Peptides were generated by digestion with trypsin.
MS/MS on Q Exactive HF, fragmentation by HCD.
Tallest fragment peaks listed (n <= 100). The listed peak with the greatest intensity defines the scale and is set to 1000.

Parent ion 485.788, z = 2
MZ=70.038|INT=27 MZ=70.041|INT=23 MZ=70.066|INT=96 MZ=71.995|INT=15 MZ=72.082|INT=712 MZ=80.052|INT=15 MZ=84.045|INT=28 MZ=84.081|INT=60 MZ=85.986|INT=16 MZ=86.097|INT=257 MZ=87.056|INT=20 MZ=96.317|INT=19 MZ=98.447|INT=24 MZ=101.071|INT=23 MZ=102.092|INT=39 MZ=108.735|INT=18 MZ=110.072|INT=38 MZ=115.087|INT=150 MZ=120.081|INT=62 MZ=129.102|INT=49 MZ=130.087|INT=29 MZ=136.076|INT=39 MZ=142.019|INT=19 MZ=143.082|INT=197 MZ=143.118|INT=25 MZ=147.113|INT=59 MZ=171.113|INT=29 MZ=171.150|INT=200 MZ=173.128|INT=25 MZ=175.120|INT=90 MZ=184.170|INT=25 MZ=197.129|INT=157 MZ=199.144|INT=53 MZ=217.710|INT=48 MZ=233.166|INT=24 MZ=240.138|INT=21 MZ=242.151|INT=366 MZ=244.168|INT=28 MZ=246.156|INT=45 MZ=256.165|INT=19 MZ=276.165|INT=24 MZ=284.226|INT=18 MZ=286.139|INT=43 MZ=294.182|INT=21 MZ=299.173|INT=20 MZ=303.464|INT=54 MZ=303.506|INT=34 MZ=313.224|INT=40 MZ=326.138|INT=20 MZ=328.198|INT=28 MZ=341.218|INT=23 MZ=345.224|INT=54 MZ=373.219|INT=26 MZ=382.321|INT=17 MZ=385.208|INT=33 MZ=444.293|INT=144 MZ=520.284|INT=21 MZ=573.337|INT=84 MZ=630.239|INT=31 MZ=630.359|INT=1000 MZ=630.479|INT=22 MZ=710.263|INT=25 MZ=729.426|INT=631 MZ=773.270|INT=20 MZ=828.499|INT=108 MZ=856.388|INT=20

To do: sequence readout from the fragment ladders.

The precursor's neutral mass is 969.561 Da, given m/z 485.788 and charge 2+.

y ladder, read from the C-terminal end, beginning with water plus a proton (19.018):
y1 175.120: +156.102 = R
y2 246.156: +71.036 = A
y3 345.224: +99.068 = V
y4 444.293: +99.069 = V
y5 573.337: +129.044 = E
y6 630.359: +57.022 = G
y7 729.426: +99.067 = V
y8 828.499: +99.073 = V
Whole peptide (MH+) minus the last y ion: 142.07 = possibly A + A

b ions, from the N-terminus, starting at a proton (1.007):
b2 143.082: +142.075 = possibly A + A
b3 242.151: +99.069 = V
b4 341.218: +99.067 = V

So far the sequence reads <142.075>VVGEVVAR, with masses in place of the unread parts.

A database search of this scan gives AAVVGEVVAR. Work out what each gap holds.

142.075 Da is AA, whose residues add up to 142.074.
Whole peptide: calculated 969.561 Da, measured 969.561.

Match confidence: 0.99
Peaks accounted for: 175.120 y(1) | 246.156 y(2) | 345.224 y(3) | 444.293 y(4) | 573.337 y(5) | 630.359 y(6) | 729.426 y(7) | 828.499 y(8) | 143.082 b(2) | 242.151 b(3) | 341.218 b(4) | 328.198 y(3)-17 | 115.087 a(2) | 313.224 a(4) | 143.118 int. AV-28 | 171.113 int. AV | 171.150 int. VV-28 | 199.144 int. VV | 256.165 int. VVG | 286.139 int. VGE | 385.208 int. VVGE | 72.082 imm(V) | 84.045 imm(E-18)